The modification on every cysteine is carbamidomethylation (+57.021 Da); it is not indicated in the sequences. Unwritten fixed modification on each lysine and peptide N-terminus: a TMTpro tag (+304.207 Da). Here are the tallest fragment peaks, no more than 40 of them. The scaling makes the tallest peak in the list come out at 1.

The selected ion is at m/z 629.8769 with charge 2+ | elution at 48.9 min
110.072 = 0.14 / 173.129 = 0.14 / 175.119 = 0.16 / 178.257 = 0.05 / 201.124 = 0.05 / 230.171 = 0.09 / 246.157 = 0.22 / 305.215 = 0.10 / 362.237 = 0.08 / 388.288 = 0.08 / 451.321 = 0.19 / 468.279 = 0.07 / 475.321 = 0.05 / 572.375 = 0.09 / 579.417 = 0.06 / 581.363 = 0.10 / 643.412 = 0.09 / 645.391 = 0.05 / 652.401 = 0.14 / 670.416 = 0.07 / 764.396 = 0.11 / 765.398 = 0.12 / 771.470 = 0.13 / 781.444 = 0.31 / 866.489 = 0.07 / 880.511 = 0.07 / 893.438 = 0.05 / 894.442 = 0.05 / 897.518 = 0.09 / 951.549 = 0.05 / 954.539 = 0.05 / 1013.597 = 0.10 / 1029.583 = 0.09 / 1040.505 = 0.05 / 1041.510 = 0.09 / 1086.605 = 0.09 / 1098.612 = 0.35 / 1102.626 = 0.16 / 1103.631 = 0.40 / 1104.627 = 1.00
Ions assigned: y1 at 175.12; y2 at 246.16; cleaved tag at 305.22; b1 at 362.24; b3 at 572.38; b4 at 643.41; b5 at 771.47; y8 at 897.52; b7 at 1013.60
Best hit: GPLAQIEAR
Match probability: 0.99
Other contenders: nothing close
Elemental formula: C49[13C]7H96N14[15N]2O16 | Calculated monoisotopic mass: 1257.7366 Da | Mass error: +2.1 ppm | Intensity explained: 19% | Bond coverage: 6 of 8 | Precursor neutral mass: 1257.739 Da | Order not fixed by the main ion series: P2-L3, I6-E7

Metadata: The specimen is from Mus musculus. Experimental condition: material: heart. The proteins had been digested by trypsin. The measurements used Orbitrap Fusion Lumos as the mass spectrometer and HCD for fragmentation.